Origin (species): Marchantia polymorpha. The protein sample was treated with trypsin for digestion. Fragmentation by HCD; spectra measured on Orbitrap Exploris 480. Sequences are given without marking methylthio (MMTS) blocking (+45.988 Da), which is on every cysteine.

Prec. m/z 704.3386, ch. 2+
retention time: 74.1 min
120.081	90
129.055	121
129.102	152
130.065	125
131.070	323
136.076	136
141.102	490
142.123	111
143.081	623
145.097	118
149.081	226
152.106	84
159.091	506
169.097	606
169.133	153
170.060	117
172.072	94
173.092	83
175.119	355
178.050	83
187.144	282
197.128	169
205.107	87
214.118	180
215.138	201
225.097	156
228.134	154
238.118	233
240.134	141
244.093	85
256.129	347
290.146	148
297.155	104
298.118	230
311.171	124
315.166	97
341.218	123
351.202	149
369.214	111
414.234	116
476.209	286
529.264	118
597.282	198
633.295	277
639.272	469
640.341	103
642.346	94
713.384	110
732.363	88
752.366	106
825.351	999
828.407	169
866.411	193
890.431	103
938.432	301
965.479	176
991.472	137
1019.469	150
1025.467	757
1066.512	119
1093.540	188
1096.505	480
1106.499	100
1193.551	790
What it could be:
#1 AAAPASIWYGEDR isolated at M+1 (90%)
Modified residues: none; Chemical formula: C63H91N17O20; Monoisotopic mass: 1405.6626 Da
Annotation: 825.351 -> y6 | 1193.551 -> y10 | 1025.467 -> y8 | 143.081 -> b2 | 169.097 -> internal AP | 159.091 -> imm. W | 141.102 -> internal AP-28 | 1096.505 -> y9 | 639.272 -> y5 | 175.119 -> y1 | 256.129 -> internal PAS | 938.432 -> y7 | 476.209 -> y4 | 238.118 -> internal PAS-18 | 597.282 -> y10^2 | 214.118 -> b3 | 290.146 -> y2 | 240.134 -> internal AAP | 136.076 -> imm. Y | 311.171 -> b4 | 369.214 -> internal PASI